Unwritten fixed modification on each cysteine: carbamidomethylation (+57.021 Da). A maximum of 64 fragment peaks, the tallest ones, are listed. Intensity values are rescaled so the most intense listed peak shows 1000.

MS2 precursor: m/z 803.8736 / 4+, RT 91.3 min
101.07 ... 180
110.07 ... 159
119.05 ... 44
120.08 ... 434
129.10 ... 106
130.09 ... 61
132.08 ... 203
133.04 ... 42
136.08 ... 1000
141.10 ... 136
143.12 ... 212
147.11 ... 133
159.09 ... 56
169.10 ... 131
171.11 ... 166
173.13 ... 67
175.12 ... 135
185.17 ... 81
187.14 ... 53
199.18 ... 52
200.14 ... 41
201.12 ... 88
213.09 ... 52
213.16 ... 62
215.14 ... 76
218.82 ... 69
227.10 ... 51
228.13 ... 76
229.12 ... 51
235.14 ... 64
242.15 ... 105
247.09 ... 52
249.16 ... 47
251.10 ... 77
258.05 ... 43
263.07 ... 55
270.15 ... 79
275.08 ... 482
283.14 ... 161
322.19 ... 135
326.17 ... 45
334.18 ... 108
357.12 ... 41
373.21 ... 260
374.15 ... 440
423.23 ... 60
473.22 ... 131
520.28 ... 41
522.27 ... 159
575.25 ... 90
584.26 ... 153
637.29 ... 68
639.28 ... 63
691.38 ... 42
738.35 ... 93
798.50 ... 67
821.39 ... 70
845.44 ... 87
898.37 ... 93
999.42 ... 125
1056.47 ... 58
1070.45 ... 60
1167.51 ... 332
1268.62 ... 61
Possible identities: {"NCVVLSDIHIDIM[Oxidation]DYIQPATCTDAEFR": "very strong, 99%"}
Theoretical neutral mass: 3211.4624 Da
Error: +0.9 ppm
Share of listed intensity explained: 67%
Backbone bonds with an ion: 13 of 26
Organism: Homo sapiens
Neutral mass: 3211.465 Da
Labelled peaks:
imm Q 101.07
imm H 110.07
imm F 120.08
imm C(cam) 133.04
imm Y 136.08
int PA-28 141.10
int PA 169.10
int LS-28 173.13
y1 175.12
int VL-28 185.17
int LS 201.12
int VL 213.16
int DI 229.12
int IQ 242.15
a2 247.09
b2-17 258.05
int M[Oxidation]D 263.07
int PAT 270.15
b2 275.08
y2 322.19
b3-17 357.12
b3 374.15
b4 473.22
y4 522.27
y10-18^2+ 575.25
y10^2+ 584.26
y5 637.29
y11-18^2+ 639.28
y6 738.35
b14^2+ 821.39
y7 898.37
y8 999.42
y9 1070.45
y10 1167.51
Looks chimeric with: VAYVQLAHGQTFTFPDLFPEK (3+), giving y1 147.11, b2 171.11, b3 334.18, y3 373.21, y4 520.28, y7 845.44

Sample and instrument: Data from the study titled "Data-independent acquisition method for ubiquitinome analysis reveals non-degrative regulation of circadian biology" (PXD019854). The sample was sourced from Homo sapiens. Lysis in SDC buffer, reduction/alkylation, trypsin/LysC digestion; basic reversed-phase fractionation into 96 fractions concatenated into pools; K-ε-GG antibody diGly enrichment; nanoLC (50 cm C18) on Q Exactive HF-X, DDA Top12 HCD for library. Sample conditions: strain: U2OS; material: cells; treatment: MG132 (proteasome inhibitor); dose: 10 µM; time: 4 h; medium: DMEM with 10% fetal bovine serum; extract: diGly (K-ε-GG) antibody enrichment; fraction: pool P1. Digestion protease: trypsin. Ion dissociation was performed by HCD.